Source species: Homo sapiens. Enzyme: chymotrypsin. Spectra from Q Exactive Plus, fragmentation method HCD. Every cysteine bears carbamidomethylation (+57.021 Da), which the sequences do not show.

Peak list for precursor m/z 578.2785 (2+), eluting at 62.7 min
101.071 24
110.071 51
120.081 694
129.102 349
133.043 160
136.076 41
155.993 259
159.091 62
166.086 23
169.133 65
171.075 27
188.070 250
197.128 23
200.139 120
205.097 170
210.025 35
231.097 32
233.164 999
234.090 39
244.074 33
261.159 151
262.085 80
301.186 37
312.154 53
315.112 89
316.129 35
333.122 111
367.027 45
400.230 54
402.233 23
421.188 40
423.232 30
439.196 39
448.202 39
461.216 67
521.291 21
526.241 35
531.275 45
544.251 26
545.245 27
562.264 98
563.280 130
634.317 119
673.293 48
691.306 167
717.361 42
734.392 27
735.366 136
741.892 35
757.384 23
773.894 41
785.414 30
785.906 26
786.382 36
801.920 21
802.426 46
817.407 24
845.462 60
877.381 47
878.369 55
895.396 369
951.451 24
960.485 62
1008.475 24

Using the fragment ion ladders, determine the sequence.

Precursor: m/z 578.2785; charge: 2+; neutral mass: 1154.542 Da.

y ions, from the C-terminus, starting at water plus a proton (19.018):
y1 205.097: +186.079 = W
y? 563.280: +358.183 = a stretch that the mass alone does not identify
y? 634.317: +71.037 = A
y? 735.366: +101.049 = T
y? 895.396: +160.030 = C(+57.02)
y? 1008.475: +113.079 = L/I
Beyond the last y ion, up to the whole peptide (MH+): 147.07 = F

Starting from a proton (1.007), the b series reads from the N-terminus:
b2 261.159: +260.152 = a gap that could be F + L/I
b3 421.188: +160.029 = C(+57.02)
b? 951.451: +530.263 = a stretch that the mass alone does not identify
Remainder from the last b ion to MH+ minus water: 186.09 = W

So far the sequence reads FLCTA<gap 358.183>W, with masses in place of the unread parts. L stands for leucine or isoleucine, which have the same mass.

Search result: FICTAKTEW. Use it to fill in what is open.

The gap of 358.183 is KTE, calculated 358.185.
The whole peptide comes to 1154.543 Da, against 1154.542 measured.

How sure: very high
Ion assignments: 120.081 F immonium | 133.043 C(cam) immonium | 159.091 W immonium | 200.139 internal-AK | 205.097 y1 | 231.097 internal-TE | 233.164 a2 | 234.090 internal-CT-28 | 244.074 internal-CT-18 | 261.159 b2 | 262.085 internal-CT | 301.186 internal-TAK | 315.112 internal-CTA-18 | 316.129 y2-18 | 333.122 internal-CTA | 402.233 internal-TAKT | 421.188 b3 | 439.196 y7-18^2+ | 448.202 y7^2+ | 461.216 internal-CTAK | 563.280 y4 | 634.317 y5 | 717.361 y6-18 | 735.366 y6 | 877.381 y7-18 | 878.369 y7-17 | 895.396 y7 | 951.451 b8 | 1008.475 y8